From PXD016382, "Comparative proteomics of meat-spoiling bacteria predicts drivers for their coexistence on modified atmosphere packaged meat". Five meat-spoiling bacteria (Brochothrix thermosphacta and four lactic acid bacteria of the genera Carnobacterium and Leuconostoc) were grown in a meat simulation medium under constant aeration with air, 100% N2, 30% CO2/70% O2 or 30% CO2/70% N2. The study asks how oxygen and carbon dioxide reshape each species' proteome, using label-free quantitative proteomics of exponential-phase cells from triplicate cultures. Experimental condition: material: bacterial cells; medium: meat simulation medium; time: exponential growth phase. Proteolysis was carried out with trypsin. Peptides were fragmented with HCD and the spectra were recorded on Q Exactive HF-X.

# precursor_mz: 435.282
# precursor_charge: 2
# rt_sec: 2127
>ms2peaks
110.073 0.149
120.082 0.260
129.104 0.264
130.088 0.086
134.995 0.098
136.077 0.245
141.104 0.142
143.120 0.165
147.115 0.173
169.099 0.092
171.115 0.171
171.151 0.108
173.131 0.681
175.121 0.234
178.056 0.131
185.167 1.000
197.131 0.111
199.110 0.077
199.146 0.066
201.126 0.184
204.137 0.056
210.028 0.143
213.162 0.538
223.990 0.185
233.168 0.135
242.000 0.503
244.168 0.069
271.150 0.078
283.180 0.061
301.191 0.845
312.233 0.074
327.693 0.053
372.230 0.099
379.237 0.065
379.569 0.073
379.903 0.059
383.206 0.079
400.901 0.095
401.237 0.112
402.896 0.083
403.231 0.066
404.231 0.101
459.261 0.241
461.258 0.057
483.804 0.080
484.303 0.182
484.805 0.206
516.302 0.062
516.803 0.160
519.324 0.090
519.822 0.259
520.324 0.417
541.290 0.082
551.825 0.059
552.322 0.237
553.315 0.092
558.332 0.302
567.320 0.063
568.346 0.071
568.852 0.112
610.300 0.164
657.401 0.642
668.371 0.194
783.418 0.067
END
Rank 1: VIVVSAPGK - confident, 99%
Modifications: none
Theoretical neutral mass: 868.5382 Da
Bonds covered: 7 of 8
Neutral mass: 868.549 Da
Order not fixed by the main ion series: V1-I2
Ion assignments:
- 129.104: y1-H2O
- 130.088: y1-NH3
- 147.115: y1
- 185.167: a2
- 204.137: y2
- 213.162: b2
- 283.180: y3-H2O
- 301.191: y3
- 312.233: b3
- 372.230: y4
- 459.261: y5
- 558.332: y6
- 657.401: y7